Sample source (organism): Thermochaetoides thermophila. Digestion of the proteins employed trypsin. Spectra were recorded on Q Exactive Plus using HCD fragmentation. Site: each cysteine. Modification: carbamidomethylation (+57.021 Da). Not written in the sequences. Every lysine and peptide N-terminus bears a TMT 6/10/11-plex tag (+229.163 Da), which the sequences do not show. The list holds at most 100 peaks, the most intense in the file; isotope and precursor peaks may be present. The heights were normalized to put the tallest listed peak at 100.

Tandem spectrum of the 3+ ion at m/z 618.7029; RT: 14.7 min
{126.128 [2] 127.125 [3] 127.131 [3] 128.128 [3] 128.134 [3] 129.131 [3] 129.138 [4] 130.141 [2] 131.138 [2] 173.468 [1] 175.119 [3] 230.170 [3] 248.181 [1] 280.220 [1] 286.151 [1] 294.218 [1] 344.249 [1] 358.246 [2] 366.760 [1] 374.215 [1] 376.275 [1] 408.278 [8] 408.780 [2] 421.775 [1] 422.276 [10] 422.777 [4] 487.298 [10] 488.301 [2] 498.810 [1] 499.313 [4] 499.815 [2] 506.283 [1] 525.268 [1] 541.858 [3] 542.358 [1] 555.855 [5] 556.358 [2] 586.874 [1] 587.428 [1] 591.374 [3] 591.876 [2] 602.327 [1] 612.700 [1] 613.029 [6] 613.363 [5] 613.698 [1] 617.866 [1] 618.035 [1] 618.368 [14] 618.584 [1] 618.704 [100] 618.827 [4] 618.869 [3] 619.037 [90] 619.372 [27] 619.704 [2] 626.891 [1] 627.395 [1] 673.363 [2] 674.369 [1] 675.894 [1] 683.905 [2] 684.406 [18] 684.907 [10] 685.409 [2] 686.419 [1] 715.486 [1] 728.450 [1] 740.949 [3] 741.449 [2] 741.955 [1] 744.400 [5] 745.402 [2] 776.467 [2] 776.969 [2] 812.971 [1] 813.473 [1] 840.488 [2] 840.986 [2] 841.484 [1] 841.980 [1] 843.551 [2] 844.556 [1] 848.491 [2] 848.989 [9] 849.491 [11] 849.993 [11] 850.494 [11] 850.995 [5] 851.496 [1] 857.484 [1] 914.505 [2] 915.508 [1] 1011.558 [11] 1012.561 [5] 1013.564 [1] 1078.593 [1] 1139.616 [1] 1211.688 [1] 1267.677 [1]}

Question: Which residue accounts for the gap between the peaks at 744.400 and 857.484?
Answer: It works out to 113.084, which fits leucine or isoleucine (L/I) (residue mass 113.084).

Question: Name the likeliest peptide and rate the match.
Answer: KQQPGIAADLAQR (0.99)

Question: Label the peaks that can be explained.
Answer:
ion	m/z
prec+++	618.704
prec+++ isotope	619.037
prec+++ 2nd isotope	619.372
b9++	684.406
y10	1011.558
b9++ isotope	684.907
b3++	422.276
y4	487.298
prec-NH3+++	613.029
y7	744.400
prec-NH3+++ isotope	613.363
y10 isotope	1012.561
b6++	555.855
reporter	129.138
b5++	499.313
b3++ isotope	422.777
y1	175.119
b10++	740.949
b7++	591.374
reporter	128.128
reporter	127.125
reporter	129.131
reporter	128.134
reporter	127.131
intact tag	230.170
b2++	358.246
b11++	776.467
y9	914.505
reporter	126.128
reporter	131.138
y6	673.363
b10++ isotope	741.449
b6++ isotope	556.358
b11++ isotope	776.969
b12++	840.488
b3	843.551
reporter	130.141
y4 isotope	488.301
b9++ 2nd isotope	685.409
b5++ isotope	499.815
prec+++ 3rd isotope	619.704
y7 isotope	745.402
b7++ isotope	591.876
b12++ isotope	840.986
b8++	626.891
b12++ 2nd isotope	841.484
prec-NH3+++ 2nd isotope	613.698
y8	857.484
prec-H2O+++	612.700
b1++	294.218
b9-NH3++	675.894
b2	715.486
y5	602.327
b1	587.428
y2-NH3	286.151
y9 isotope	915.508
y11	1139.616
b12++ 3rd isotope	841.980
y10++	506.283
y10 2nd isotope	1013.564
y12	1267.677
internal PGIAAD	525.268
b3 isotope	844.556
b10++ 2nd isotope	741.955
y3	374.215
b8++ isotope	627.395
y6 isotope	674.369

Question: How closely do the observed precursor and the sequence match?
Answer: The calculated m/z comes out at 618.7036, for an error of -1.1 ppm.

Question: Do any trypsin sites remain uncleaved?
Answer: The enzyme failed to cut after K1, giving a count of 1.

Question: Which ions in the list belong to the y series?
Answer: y1, y3, y4, y5, y6, y7, y8, y9, y10, y11 and y12.